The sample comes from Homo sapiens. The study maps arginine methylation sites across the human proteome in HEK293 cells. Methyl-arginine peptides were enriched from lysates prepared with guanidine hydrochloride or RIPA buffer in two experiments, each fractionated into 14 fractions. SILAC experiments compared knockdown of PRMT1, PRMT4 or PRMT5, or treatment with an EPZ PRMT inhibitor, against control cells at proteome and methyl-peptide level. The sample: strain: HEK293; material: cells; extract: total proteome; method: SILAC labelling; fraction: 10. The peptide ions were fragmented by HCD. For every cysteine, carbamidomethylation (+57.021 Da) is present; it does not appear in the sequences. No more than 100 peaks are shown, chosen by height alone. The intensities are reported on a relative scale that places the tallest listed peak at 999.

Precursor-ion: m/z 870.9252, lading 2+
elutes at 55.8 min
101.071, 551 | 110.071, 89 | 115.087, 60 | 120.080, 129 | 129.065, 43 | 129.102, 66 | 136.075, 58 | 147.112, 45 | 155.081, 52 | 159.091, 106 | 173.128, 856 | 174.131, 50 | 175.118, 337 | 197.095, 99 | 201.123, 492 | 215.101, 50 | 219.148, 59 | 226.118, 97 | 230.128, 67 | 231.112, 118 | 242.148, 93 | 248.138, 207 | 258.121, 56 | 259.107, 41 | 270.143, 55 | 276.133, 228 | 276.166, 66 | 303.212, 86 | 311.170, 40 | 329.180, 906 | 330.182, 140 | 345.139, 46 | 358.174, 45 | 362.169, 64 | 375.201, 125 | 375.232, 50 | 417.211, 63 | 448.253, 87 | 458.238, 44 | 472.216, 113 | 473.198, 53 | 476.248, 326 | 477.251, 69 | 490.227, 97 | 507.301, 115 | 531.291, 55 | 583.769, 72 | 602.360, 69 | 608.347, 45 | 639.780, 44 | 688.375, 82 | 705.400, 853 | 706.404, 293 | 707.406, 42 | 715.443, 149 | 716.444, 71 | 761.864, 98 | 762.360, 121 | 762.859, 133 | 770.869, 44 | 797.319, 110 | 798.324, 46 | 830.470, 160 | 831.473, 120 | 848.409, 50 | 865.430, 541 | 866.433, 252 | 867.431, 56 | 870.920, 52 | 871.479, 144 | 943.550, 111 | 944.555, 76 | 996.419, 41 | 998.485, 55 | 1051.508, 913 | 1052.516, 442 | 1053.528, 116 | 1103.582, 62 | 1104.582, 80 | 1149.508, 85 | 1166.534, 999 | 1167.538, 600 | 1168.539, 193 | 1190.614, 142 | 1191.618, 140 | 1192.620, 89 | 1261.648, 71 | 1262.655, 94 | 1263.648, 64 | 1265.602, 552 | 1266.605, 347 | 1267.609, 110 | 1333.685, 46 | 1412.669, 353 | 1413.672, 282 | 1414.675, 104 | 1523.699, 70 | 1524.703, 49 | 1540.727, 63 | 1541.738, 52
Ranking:
1. SIQFVDWCPTGFKVG, probability 0.99
Chemical formula: C81H117N19O22S
Mass error: +1.0 ppm
Intensity explained: 75%
Stretches of unproven order: S1-I2, G11-G15
Explained peaks:
507.301,y5
608.347,y6
705.400,y7
865.430,y8
1051.508,y9
1166.534,y10
583.769,y10²⁺
1265.602,y11
1412.669,y12
1540.727,y13
770.869,y13²⁺
201.123,b2
329.180,b3
476.248,b4
688.375,y7-NH3
848.409,y8-NH3
1149.508,y10-NH3
1523.699,y13-NH3
761.864,y13-H2O²⁺
762.360,y13-NH3²⁺
311.170,b3-H2O
458.238,b4-H2O
173.128,a2
448.253,a4
215.101,internal VD
242.148,internal IQ
248.138,internal QF-CO
276.133,internal QF
375.201,internal QFV
531.291,internal PTGFK
101.071,immonium Q
120.080,immonium F
159.091,immonium W
174.131,a2 13C
330.182,b3 13C
477.251,b4 13C
706.404,y7 13C
707.406,y7 13C2
762.859,y13-NH3²⁺ 13C
866.433,y8 13C
867.431,y8 13C2
1052.516,y9 13C
1167.538,y10 13C
1168.539,y10 13C2
1266.605,y11 13C
1267.609,y11 13C2
1413.672,y12 13C
1414.675,y12 13C2
1524.703,y13-NH3 13C
1541.738,y13 13C